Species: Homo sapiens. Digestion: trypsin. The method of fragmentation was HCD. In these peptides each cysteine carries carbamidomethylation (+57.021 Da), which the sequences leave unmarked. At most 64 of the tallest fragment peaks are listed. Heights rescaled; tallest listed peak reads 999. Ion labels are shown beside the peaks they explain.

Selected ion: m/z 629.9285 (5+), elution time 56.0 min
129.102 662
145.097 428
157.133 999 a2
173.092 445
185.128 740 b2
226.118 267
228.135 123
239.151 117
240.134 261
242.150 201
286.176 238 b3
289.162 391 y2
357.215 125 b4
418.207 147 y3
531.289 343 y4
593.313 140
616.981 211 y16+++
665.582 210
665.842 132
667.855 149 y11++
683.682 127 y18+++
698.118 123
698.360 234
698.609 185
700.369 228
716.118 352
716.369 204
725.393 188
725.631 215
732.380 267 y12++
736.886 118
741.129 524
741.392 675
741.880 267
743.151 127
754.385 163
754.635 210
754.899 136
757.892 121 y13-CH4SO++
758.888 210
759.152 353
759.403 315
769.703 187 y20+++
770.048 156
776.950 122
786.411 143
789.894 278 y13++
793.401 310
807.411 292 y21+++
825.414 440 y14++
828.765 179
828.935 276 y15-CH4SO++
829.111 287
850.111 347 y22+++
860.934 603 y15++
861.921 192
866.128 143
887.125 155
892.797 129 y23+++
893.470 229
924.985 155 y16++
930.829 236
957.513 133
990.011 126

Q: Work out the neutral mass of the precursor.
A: 3144.606 Da, the result of (m/z minus 1.00728) times 5.

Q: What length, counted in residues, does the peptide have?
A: Residues: 28.

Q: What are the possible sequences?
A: LATALQKLEEAEKAADESERGM[Oxidation]KVIENR
Estimated probability: 99%

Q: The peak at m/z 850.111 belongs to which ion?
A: mz=850.111; ion=y22+++; description=the last 22 residues (KLEEAEKAADESERGMKVIENR), charge 3+

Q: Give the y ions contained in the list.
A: y2, y3, y4, y11, y12, y13, y14, y15, y16, y18, y20, y21, y22 and y23.

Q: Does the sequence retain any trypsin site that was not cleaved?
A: 4 left uncut: after K7, K13, R20 and K23.